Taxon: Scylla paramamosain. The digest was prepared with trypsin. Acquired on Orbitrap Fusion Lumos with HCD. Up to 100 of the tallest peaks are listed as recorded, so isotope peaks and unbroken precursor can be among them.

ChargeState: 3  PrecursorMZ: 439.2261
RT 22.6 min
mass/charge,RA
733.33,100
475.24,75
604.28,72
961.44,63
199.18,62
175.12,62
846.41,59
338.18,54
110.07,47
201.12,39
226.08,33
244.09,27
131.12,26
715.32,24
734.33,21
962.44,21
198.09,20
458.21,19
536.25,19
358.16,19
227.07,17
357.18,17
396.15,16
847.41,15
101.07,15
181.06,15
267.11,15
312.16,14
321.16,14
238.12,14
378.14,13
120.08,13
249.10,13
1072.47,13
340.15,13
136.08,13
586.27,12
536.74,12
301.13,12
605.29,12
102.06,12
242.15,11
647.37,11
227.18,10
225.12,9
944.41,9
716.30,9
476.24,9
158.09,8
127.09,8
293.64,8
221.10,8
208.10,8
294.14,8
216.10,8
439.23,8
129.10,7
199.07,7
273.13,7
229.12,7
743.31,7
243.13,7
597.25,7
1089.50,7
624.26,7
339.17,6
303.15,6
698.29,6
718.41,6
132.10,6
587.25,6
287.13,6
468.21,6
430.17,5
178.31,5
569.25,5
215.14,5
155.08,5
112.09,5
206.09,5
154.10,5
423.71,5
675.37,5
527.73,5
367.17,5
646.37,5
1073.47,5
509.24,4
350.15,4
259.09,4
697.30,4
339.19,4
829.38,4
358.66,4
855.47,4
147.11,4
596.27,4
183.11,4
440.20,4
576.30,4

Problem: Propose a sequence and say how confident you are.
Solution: ILQDIEEHYR [0.99]

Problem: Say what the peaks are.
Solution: 101.07 imm Q, 102.06 imm E, 110.07 imm H, 112.09 imm R-NH3, 136.08 imm Y, 158.09 y1-NH3, 175.12 y1, 199.18 a2, 201.12 DI-CO internal, 215.14 IE-CO internal, 216.10 QD-CO internal, 225.12 IE-H2O internal, 227.18 b2, 229.12 DI internal, 238.12 y3^2, 242.15 LQ internal, 243.13 IE internal, 244.09 QD internal, 249.10 EH-H2O internal, 259.09 EE internal, 267.11 EH internal, 273.13 HY-CO internal, 293.64 y4-H2O^2, 301.13 HY internal, 321.16 y2-NH3, 338.18 y2, 339.19 y2 isotope, 357.18 LQD internal, 358.16 y5-H2O^2, 358.66 y5-H2O^2 isotope, 367.17 y5^2, 378.14 EEH-H2O internal, 396.15 EEH internal, 423.71 y6^2, 430.17 EHY internal, 439.23 p^3, 458.21 y3-NH3, 475.24 y3, 476.24 y3 isotope, 509.24 IEEH internal, 536.25 y8-H2O^2, 536.74 y8-NH3^2, 586.27 y4-H2O, 587.25 y4-NH3, 604.28 y4, 605.29 y4 isotope, 715.32 y5-H2O, 716.30 y5-NH3, 733.33 y5, 734.33 y5 isotope, 829.38 y6-NH3, 846.41 y6, 847.41 y6 isotope, 944.41 y7-NH3, 961.44 y7, 962.44 y7 isotope, 1072.47 y8-NH3, 1073.47 y8-NH3 isotope, 1089.50 y8

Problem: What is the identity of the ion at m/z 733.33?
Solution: The peak at m/z 733.33 is assigned to y5, which represents the last 5 residues (EEHYR), charge 1+.

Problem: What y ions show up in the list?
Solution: y1, y2, y3, y4, y5, y6, y7 and y8.

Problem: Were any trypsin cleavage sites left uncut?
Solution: Missed cleavages: none.

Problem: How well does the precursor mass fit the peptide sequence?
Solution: -0.3 ppm, based on a calculated m/z of 439.2262.